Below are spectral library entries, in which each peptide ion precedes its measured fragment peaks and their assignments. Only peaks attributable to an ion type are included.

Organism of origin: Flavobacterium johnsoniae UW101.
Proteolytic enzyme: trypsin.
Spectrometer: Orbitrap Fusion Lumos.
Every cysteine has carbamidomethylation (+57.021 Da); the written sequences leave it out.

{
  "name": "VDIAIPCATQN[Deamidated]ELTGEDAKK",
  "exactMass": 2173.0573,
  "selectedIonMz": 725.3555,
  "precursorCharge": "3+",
  "peak_mz": [157.133, 185.128, 187.107, 200.138, 201.122, 204.079, 215.102, 215.138, 229.117, 230.095, 232.074, 245.076, 258.090, 275.206, 282.181, 298.212, 300.154, 300.191, 310.175, 315.111, 328.186, 329.127, 333.122, 345.138, 346.244, 371.227, 373.134, 399.222, 403.143, 413.237, 430.174, 461.181, 461.270, 474.181, 512.307, 558.231, 647.333, 673.258, 748.380, 783.356, 822.876, 823.377, 831.883, 861.463, 888.430, 972.491, 990.505, 1087.516, 1105.531, 1215.576, 1216.564, 1233.590, 1334.637, 1405.673, 1565.697, 1662.754],
  "int": [18, 30, 14, 14, 8, 4, 36, 4, 22, 25, 9, 5, 57, 13, 7, 6, 49, 12, 5, 8, 76, 40, 6, 5, 24, 15, 7, 70, 6, 13, 19, 5, 13, 7, 9, 15, 29, 21, 32, 11, 17, 23, 100, 36, 7, 10, 56, 10, 82, 8, 22, 11, 33, 29, 10, 16],
  "ann": ["internal IA-CO", "internal IA", "a2", "internal AK", "internal DI-CO", "internal CA-CO", "b2", "internal LT", "internal DI", "internal PC-CO", "internal CA", "internal N[Deamidated]E", "internal PC", "y2", "internal AIP", "internal IAI", "internal DIA", "a3", "b3-H2O", "internal CAT-H2O", "b3", "internal PCA", "internal CAT", "internal TQN[Deamidated]", "y3", "a4", "internal QN[Deamidated]E", "b4", "internal TGED", "internal DIAI", "internal PCAT", "internal CATQ", "y4", "internal TQN[Deamidated]E", "b5", "internal PCATQ", "y6", "internal PCATQN[Deamidated]", "y7", "y14 2+", "y15-H2O 2+", "y15-H2O 2+ isotope", "y15 2+", "y8", "y16 2+", "y9-H2O", "y9", "y10-H2O", "y10", "y11-H2O", "y11-NH3", "y11", "y12", "y13", "y14", "y15"]
}
Posterior probability: 0.99